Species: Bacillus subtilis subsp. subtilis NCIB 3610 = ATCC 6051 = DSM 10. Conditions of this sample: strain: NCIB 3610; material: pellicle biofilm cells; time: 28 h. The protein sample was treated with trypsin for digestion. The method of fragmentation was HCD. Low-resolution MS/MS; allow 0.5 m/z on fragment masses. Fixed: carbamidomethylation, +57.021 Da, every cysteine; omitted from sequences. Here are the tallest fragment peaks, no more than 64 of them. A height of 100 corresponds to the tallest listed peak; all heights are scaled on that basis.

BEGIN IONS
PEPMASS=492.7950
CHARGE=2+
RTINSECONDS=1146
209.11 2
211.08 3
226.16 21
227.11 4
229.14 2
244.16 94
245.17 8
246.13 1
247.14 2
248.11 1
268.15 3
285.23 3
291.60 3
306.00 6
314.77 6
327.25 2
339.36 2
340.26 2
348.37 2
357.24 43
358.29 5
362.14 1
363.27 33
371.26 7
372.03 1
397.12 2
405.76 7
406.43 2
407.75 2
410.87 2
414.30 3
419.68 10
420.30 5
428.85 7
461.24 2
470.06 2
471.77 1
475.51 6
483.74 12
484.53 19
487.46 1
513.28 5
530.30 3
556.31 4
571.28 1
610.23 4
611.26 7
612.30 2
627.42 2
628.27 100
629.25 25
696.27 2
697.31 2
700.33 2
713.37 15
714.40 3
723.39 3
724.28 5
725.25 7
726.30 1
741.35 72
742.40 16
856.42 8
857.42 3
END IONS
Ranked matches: {"KREVDLPK": "secure"}
Elemental formula: C43H77N13O13 | Calculated mass: 983.5764 Da | Mass error: -0.9 ppm | Share of listed intensity explained: 74% | Bonds covered: 6 of 7 | From protein: Homoserine dehydrogenase (hom, P19582) | Residues: 50-57 | Species: Bacillus subtilis | Neutral mass: 983.575 Da | Residues whose order the peaks leave open: P7-K8
Ion assignments:
ion	m/z
y2-18	226.16
y2	244.16
b2-17	268.15
b2	285.23
y3-17	340.26
y3	357.24
y3 iso1	358.29
b3-17	397.12
b3	414.30
b7(2+) or y7-18(2+)	419.68
precursor-18(2+)	483.74
b4	513.28
b5-18	610.23
b5-17	611.26
b5-17 iso1	612.30
b5	628.27
b5 iso1	629.25
y6	700.33
a6	713.37
b6-18	723.39
b6-17	724.28
b6	741.35
b6 iso1	742.40
y7	856.42
y7 iso1	857.42